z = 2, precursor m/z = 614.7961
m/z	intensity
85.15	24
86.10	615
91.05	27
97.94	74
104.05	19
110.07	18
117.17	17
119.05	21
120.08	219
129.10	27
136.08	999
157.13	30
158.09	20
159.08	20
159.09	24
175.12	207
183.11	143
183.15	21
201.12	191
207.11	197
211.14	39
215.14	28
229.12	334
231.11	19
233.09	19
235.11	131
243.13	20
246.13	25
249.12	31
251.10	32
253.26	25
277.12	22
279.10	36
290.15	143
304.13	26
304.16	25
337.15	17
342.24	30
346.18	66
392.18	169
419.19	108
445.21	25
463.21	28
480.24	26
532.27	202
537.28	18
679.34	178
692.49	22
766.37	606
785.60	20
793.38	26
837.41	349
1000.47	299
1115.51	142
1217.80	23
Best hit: LDYASFLEDR
Match confidence: 99%
Runners-up: none found
Calculated mass: 1227.5772 Da; Mass error: +0.4 ppm; Backbone bonds with an ion: 9 of 9; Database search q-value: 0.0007; Cleavage: one end was not made by the enzyme
Annotation:
85.15	24	?
86.10	615	imm L/I
91.05	27	?
97.94	74	?
104.05	19	?
110.07	18	?
117.17	17	?
119.05	21	?
120.08	219	imm F
129.10	27	?
136.08	999	imm Y
157.13	30	?
158.09	20	y1-17
159.08	20	internal AS
159.09	24	?
175.12	207	y1
183.11	143	?
183.15	21	?
201.12	191	a2
207.11	197	internal YA-28
211.14	39	?
215.14	28	internal LE-28
229.12	334	b2
231.11	19	?
233.09	19	?
235.11	131	internal YA
243.13	20	internal LE
246.13	25	?
249.12	31	?
251.10	32	internal DY-28
253.26	25	?
277.12	22	?
279.10	36	internal DY
290.15	143	y2
304.13	26	?
304.16	25	?
337.15	17	?
342.24	30	?
346.18	66	?
392.18	169	b3
419.19	108	y3
445.21	25	b4-18
463.21	28	b4
480.24	26	?
532.27	202	y4
537.28	18	?
679.34	178	y5
692.49	22	?
766.37	606	y6
785.60	20	?
793.38	26	?
837.41	349	y7
1000.47	299	y8
1115.51	142	y9
1217.80	23	?

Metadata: Organism of origin: Nematostella vectensis. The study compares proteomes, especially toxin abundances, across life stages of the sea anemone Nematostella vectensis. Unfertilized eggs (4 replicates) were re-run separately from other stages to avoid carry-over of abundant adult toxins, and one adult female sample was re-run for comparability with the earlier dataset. Digest: trypsin. MS/MS on Q Exactive, fragmentation by HCD.